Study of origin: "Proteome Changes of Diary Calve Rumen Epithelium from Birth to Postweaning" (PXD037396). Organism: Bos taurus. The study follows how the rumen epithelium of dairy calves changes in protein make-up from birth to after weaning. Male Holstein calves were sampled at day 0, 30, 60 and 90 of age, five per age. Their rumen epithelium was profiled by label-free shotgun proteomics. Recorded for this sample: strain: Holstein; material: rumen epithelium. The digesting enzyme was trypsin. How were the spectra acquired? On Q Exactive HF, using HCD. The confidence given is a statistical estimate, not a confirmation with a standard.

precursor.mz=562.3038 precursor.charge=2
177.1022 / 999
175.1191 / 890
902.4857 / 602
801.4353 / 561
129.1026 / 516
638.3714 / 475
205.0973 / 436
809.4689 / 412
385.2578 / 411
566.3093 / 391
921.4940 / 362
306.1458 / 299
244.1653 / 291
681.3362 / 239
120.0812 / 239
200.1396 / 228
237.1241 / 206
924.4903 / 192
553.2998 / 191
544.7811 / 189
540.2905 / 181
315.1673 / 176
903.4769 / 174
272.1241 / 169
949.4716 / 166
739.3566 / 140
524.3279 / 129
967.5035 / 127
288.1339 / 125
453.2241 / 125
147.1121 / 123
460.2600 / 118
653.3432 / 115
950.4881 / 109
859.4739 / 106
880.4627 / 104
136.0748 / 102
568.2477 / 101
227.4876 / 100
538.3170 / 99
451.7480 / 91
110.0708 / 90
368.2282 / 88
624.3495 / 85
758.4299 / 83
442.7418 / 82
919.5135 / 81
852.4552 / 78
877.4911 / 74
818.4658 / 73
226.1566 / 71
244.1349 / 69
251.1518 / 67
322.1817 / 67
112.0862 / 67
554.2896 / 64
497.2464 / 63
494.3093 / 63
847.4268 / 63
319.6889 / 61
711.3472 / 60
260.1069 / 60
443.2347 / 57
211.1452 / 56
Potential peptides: {"GFTYNRPLR": "98%"}
Theoretical neutral mass: 1122.5934 Da; Precursor error: -0.3 ppm; Explained intensity: 50%; Backbone bonds with an ion: 4 of 8; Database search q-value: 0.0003; From protein: Collagen alpha-3(VI) chain (COL6A3, E1BB91); Protein's organism: Bos taurus; Observed mass: 1122.593 Da; Order not fixed by the main ion series: G1-F2, Y4-R6, P7-L8
Annotated peaks: 175.1191: y1; 385.2578: y3; 818.4658: y6; 919.5135: y7; 460.2600: y7²⁺; 205.0973: b2; 306.1458: b3; 739.3566: b6; 368.2282: y3-NH3; 524.3279: y4-NH3; 638.3714: y5-NH3; 319.6889: y5-NH3²⁺; 801.4353: y6-NH3; 902.4857: y7-NH3; 451.7480: y7-NH3²⁺; 288.1339: b3-H2O; 177.1022: a2; 553.2998: prec-H2O²⁺; 211.1452: int. PL; 112.0862: Imm-R-NH3; 120.0812: Imm-F; 136.0748: Imm-Y